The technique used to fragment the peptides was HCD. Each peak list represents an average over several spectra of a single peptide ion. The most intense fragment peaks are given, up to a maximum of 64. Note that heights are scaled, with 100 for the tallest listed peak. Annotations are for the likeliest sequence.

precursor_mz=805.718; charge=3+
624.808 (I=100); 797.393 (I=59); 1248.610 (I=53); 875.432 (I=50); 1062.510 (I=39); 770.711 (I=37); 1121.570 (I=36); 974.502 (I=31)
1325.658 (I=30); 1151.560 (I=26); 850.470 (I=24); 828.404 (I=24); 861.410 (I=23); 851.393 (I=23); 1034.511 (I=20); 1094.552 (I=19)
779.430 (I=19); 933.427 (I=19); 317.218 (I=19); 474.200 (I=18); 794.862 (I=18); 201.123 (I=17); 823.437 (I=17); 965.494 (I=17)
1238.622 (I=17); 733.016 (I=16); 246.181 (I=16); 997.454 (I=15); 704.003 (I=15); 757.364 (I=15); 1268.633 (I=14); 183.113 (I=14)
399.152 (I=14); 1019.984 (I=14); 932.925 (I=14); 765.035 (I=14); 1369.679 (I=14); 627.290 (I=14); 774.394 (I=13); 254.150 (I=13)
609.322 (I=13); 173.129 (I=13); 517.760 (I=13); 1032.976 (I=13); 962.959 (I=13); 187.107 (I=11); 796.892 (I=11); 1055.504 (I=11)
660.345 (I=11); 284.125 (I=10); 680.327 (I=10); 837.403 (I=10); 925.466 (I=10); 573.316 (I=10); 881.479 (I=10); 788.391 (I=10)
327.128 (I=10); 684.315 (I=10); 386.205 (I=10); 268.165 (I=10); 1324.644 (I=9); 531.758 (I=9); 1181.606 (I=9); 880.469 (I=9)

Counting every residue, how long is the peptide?
Length: 23 residues.

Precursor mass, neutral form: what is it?
2414.132 Da, which is the difference m/z − 1.00728 multiplied by 3.

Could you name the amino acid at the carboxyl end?
Lysine [K].

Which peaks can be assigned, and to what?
{"173.129": "a2", "183.113": "b2-H2O", "201.123": "b2", "246.181": "y2", "254.150": "b3-H2O", "284.125": "int(PGE)", "317.218": "y3", "386.205": "b4", "399.152": "int(PGED)", "609.322": "y5", "624.808": "y12++", "757.364": "y15++", "779.430": "y7", "828.404": "y17++", "850.470": "y8", "965.494": "y9", "1151.560": "y11", "1248.610": "y12"}

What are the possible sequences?
LSANWM(+57.02)AAAGHPGEDAGLYEAVK [0.98]

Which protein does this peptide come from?
Phosphoribosylformylglycinamidine synthase (purL, P15254), residues 736 to 758.

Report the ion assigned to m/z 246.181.
The signal at m/z 246.181 corresponds to y2, namely the last 2 residues (VK), charge 1+.

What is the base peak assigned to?
m/z 624.808 represents y12++, namely the last 12 residues (PGEDAGLYEAVK), charge 2+.